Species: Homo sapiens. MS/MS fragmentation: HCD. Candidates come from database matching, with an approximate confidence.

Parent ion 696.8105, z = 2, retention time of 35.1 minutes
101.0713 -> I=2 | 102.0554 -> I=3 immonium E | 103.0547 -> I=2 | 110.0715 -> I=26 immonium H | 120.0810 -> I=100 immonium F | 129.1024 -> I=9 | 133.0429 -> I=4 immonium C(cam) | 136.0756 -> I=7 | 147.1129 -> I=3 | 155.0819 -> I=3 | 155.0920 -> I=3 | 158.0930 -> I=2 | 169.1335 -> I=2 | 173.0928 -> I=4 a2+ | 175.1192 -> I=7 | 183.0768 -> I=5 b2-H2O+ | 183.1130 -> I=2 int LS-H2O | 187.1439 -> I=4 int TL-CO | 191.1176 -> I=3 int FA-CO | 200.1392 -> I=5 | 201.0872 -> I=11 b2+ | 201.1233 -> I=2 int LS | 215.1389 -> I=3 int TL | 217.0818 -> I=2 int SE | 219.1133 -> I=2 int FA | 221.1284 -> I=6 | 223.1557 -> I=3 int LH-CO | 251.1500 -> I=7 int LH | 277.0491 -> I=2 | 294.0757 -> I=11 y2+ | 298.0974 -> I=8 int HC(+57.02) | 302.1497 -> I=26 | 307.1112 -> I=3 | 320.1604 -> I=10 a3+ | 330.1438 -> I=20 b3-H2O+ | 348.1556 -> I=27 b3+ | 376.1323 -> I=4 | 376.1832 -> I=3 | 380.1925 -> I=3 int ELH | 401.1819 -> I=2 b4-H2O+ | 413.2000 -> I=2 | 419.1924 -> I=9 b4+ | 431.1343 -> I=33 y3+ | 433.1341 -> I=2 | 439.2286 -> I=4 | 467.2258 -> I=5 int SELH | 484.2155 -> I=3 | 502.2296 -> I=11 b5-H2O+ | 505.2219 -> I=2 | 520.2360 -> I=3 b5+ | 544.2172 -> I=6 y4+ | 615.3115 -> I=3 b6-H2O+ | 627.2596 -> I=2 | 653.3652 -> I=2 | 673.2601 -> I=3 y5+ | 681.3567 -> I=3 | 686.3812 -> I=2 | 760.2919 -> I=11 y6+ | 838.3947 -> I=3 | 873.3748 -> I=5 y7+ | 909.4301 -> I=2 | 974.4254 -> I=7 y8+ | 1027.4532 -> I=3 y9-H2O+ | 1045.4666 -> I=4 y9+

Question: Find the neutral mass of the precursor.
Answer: Subtract 1.00728 from the m/z and multiply the result by 2: 1391.606 Da.

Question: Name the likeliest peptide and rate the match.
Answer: (+42.01)-GTFATLSELHC(+57.02)D
Confidence in the match: 99%
Alternatives: -